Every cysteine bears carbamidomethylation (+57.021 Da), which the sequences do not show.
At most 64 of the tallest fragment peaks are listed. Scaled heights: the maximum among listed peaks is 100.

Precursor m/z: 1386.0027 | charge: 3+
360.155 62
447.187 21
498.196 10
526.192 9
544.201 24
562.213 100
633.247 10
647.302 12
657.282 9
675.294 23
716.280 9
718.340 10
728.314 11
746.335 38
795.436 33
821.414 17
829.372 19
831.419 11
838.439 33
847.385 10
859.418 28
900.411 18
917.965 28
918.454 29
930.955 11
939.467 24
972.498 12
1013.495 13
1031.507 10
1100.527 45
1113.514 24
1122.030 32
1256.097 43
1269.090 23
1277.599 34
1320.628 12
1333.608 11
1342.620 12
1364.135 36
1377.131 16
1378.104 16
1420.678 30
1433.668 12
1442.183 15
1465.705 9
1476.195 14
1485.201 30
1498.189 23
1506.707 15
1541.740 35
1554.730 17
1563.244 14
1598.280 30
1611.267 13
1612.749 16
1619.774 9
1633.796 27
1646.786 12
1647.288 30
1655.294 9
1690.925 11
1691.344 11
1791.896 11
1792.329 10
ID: not identified

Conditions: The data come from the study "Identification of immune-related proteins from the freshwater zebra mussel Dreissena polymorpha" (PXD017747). The sample was obtained from Dreissena polymorpha. Digested with trypsin. Mass spectrometer used: Q Exactive HF.